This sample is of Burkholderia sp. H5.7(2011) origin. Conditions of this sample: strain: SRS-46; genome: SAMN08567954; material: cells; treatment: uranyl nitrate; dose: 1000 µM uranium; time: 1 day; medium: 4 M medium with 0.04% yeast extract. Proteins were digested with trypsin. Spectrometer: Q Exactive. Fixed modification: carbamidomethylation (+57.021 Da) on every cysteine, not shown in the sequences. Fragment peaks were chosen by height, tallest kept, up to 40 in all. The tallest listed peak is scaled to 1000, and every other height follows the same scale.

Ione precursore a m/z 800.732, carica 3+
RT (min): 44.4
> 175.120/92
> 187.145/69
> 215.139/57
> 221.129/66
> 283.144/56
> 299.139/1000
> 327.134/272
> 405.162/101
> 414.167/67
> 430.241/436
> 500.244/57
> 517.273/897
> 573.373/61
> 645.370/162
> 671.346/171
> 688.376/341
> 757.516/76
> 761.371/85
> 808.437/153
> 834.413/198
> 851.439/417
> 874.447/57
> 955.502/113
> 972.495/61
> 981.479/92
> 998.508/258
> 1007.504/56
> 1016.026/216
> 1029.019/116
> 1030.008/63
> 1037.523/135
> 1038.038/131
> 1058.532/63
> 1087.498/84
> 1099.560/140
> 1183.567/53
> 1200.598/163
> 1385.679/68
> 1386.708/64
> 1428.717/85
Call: YYSTSEIKDLTTFYK[+43.0058]SPTGR (90%)
PTMs: carbamylation on K15 | Share of listed intensity explained: 77% | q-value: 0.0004 | Measured neutral mass: 2399.174 Da | Order not shown by the fragments: T4-K8, L10-T11, P17-G19
Annotation:
> 175.120/92 y1
> 187.145/69 int LT-CO
> 215.139/57 int LT
> 221.129/66 none
> 283.144/56 none
> 299.139/1000 a2
> 327.134/272 b2
> 405.162/101 int STSE
> 414.167/67 b3
> 430.241/436 y4
> 500.244/57 y5-NH3
> 517.273/897 y5
> 573.373/61 none
> 645.370/162 none
> 671.346/171 y6-NH3
> 688.376/341 y6
> 757.516/76 none
> 761.371/85 none
> 808.437/153 none
> 834.413/198 y7-NH3
> 851.439/417 y7
> 874.447/57 none
> 955.502/113 none
> 972.495/61 none
> 981.479/92 y8-NH3
> 998.508/258 y8
> 1007.504/56 none
> 1016.026/216 none
> 1029.019/116 y18-NH3^2+
> 1030.008/63 none
> 1037.523/135 y18^2+
> 1038.038/131 none
> 1058.532/63 none
> 1087.498/84 b9
> 1099.560/140 y9
> 1183.567/53 none
> 1200.598/163 parent^2+
> 1385.679/68 none
> 1386.708/64 none
> 1428.717/85 y12